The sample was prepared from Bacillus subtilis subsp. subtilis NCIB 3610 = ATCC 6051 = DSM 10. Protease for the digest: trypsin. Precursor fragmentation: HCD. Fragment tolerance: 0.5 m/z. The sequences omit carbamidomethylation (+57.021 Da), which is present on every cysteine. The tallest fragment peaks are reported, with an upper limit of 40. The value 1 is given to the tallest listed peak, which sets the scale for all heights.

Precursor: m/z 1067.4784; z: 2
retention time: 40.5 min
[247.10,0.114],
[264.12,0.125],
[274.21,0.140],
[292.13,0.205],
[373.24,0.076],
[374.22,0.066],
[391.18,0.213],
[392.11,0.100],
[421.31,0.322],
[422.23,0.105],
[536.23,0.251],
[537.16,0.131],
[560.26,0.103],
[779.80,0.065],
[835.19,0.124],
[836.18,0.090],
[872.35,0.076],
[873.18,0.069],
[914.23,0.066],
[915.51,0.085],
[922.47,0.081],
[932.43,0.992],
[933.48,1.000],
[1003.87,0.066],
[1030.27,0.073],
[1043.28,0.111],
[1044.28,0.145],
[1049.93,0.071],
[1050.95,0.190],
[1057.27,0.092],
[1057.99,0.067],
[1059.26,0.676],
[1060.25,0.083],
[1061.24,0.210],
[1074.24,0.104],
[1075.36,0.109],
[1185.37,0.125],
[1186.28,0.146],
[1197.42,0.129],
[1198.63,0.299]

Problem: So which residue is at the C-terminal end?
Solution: Arginine, symbol R.

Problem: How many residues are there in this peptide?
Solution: 17 residues long.

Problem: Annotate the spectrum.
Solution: 274.21 y2 +VR, 421.31 y3 +F, 536.23 y4 +D, 932.43 y8, 1197.42 y10 +HQ, 779.80 y13^2 +NMD, 872.35 y14^2 +W, 1003.87 y16^2 +YV, 292.13 b2 +QY, 391.18 b3 +V, 373.24 b3-H2O, 560.26 b4-NH3, 1185.37 b9-NH3, 264.12 a2, 1059.26 parent-NH3^2, 422.23 y3 13C

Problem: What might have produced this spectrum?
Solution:
1. QYVWNMDHQPPSDDFVR [near certain]

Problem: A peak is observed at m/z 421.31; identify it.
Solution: The peak at m/z 421.31 is assigned to y3, which represents the last 3 residues (FVR), charge 1+.